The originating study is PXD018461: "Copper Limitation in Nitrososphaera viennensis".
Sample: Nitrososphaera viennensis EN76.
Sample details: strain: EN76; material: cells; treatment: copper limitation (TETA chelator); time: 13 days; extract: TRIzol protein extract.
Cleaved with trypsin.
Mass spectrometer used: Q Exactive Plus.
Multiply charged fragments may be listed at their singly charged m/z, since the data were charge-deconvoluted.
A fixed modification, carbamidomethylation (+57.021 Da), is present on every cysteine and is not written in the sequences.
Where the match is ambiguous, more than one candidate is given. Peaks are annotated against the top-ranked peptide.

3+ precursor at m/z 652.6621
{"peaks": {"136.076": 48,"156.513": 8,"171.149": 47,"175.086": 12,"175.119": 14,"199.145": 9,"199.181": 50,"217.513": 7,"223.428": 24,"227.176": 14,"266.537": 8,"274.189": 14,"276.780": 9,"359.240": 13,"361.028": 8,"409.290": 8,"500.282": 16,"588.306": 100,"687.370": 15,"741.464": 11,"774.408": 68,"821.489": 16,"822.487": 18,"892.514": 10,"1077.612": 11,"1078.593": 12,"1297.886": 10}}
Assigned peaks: 175.12 [y1 +R], 359.24 [y3 +IA], 588.31 [y6 +GGD], 687.37 [y7 +V], 774.41 [y8 +S], 199.15 [b2 +VV], 171.15 [a2], 136.08 [imm Y]
Candidates:
* VVEELYSYAQSVGGDIAR, 0.90
Mass error: +0.4 ppm; Explained intensity: 54%; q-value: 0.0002; Protein's organism: Nitrososphaera viennensis